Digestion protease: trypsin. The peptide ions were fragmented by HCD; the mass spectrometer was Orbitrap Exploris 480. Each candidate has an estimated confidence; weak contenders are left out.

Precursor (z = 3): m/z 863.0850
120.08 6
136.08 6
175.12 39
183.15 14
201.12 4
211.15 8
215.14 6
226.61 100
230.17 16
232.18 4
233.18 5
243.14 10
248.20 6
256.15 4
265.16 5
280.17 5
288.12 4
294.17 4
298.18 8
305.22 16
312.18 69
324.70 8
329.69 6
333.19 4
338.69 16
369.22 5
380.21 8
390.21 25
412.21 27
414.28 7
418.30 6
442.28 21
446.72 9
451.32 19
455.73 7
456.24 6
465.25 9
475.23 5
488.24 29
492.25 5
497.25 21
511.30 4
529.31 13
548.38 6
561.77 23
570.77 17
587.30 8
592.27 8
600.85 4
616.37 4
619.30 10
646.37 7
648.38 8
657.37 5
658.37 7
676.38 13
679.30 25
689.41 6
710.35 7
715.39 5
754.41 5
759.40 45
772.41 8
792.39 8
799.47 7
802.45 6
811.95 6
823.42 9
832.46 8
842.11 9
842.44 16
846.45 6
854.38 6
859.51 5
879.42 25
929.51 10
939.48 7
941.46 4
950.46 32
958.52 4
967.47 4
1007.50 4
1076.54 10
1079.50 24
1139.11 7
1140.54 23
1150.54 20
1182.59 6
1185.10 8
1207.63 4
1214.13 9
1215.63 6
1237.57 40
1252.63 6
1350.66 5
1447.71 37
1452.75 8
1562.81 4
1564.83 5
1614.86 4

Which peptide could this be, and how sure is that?
[+304.2071]-HSFM[+15.9949]STEPLSAEASLSSDSQR
Reliability: 99%
Other contenders: none

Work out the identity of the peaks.
175.12: y1
390.21: y3
592.27: y5
679.30: y6
792.39: y7
879.42: y8
950.46: y9
1079.50: y10
1150.54: y11
1447.71: y14
442.28: b1
529.31: b2
265.16: b2^2
676.38: b3
338.69: b3^2
823.42: b4
412.21: b4^2
455.73: b5^2
1140.54: b7
570.77: b7^2
619.30: b8^2
511.30: b2-H2O
256.15: b2-H2O^2
658.37: b3-H2O
329.69: b3-H2O^2
846.45: b5-CH4SO
446.72: b5-H2O^2
497.25: b6-H2O^2
1076.54: b7-CH4SO
561.77: b7-H2O^2
710.35: b10-H2O^2
414.28: a1
648.38: a3
183.15: internal-PL-CO
201.12: internal-LS
211.15: internal-PL
280.17: internal-PLS-H2O
288.12: internal-SAE
298.18: internal-PLS
369.22: internal-PLSA
120.08: Imm-F
305.22: whole tag